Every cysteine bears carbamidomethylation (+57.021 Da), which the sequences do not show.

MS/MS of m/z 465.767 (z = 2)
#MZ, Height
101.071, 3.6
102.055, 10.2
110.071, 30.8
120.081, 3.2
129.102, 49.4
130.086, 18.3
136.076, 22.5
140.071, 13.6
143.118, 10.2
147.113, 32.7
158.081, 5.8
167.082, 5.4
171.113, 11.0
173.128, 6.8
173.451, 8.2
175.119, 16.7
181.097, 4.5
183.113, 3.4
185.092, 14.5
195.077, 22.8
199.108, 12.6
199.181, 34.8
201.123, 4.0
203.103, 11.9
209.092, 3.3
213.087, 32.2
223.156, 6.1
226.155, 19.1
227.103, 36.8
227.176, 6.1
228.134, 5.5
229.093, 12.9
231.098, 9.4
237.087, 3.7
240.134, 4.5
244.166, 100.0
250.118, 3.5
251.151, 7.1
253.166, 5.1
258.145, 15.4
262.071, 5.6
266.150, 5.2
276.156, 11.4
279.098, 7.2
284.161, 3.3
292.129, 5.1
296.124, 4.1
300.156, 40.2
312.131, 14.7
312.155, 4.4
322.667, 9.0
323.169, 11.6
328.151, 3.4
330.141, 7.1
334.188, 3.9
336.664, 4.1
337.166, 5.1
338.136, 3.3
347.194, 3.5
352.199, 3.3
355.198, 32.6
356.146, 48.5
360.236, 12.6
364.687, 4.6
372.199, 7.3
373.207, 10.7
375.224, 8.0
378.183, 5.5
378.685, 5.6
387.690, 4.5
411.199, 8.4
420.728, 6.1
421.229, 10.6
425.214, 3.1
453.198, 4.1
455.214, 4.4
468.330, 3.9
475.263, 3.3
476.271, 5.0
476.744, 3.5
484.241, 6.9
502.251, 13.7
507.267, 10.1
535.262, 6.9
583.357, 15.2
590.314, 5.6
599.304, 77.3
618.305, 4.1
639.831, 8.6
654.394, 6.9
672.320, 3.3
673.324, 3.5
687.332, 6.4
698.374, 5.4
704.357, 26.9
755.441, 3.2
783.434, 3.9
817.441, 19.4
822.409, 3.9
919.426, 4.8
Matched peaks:
y1 +K	147.113
y2 +E	276.156
y3 +V	375.224
y4 +T	476.271
y5 +N	590.314
y6 +N	704.357
y7 +L	817.441
b2 +IL	227.176
y1-H2O	129.102
y1-NH3	130.086
y2-H2O	258.145
y6-NH3	687.332
a2	199.181
imm(E)	102.055
ID: ILNNTVEK
Estimated confidence: 0.99
Modified residues: none
Elemental formula: C40H71N11O14
Calculated mass: 929.5182 Da
Intensity explained: 21%
Bonds covered: 7 of 7
Protein: Polyprenyl synthetase (ispA, D5RBT3)
Location: 261-268
Species: Fusobacterium nucleatum
Measured neutral mass: 929.519 Da
Residues the ladder does not order: none

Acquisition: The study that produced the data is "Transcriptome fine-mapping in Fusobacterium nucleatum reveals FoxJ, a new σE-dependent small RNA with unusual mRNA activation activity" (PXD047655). Species of origin: Fusobacterium nucleatum subsp. nucleatum ATCC 23726. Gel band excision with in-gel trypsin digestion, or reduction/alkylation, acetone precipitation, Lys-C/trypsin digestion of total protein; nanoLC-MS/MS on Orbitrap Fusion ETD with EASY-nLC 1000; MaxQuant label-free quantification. Conditions of this sample: strain: ATCC 23726; material: cells; genome: NZ_CP028109.1. Digestion of the proteins employed trypsin. Data were collected with HCD fragmentation on Orbitrap Fusion.